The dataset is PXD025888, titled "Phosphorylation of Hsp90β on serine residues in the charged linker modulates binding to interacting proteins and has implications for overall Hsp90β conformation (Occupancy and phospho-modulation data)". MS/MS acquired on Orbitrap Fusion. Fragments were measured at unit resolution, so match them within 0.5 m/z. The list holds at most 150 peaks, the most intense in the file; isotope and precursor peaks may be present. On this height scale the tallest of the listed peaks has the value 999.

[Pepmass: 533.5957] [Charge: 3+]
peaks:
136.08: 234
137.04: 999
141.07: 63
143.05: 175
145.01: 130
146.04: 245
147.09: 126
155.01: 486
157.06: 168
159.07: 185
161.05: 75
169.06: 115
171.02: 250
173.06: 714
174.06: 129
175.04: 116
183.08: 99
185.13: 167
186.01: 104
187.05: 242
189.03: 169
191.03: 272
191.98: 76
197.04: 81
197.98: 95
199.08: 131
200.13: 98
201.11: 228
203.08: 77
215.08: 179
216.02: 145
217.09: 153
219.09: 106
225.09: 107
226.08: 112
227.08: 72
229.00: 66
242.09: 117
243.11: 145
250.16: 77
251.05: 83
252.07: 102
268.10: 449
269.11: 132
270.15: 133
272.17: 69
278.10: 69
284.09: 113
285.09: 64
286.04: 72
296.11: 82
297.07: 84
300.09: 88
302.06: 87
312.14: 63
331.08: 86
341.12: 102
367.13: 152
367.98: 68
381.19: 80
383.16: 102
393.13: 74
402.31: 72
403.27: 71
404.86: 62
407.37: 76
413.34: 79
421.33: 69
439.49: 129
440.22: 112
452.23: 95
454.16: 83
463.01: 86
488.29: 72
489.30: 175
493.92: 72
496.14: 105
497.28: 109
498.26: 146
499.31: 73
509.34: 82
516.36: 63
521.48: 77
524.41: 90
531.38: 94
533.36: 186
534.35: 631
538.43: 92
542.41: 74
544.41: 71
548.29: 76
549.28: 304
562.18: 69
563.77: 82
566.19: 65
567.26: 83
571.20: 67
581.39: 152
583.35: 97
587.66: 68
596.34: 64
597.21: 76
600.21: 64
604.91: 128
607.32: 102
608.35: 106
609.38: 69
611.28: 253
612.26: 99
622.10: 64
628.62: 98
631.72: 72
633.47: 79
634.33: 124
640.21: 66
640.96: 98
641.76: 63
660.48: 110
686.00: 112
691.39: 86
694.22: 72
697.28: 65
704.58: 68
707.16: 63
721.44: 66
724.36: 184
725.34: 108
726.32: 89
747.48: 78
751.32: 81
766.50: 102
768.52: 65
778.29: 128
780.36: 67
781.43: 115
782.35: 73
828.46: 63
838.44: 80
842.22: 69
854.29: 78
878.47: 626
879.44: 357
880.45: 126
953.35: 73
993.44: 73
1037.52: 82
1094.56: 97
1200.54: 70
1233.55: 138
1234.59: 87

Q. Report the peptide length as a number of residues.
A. 14 amino acid residues.

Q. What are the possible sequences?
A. MSTANTDPFK(+8.01)DDLK(+8.01)
Chance of being right: 99%

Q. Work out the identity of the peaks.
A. 155.01 y(1), 268.10 y(2), 383.16 y(3), 498.26 y(4), 634.33 y(5), 781.43 y(6), 878.47 y(7), 993.44 y(8), 497.28 y(8) 2+, 1094.56 y(9), 604.91 y(10) 2+, 640.21 y(11) 2+, 219.09 b(2), 137.04 y(1)-H2O, 302.06 b(3)-H2O, 191.03 a(2), 782.35 y(6) M+1, 879.44 y(7) M+1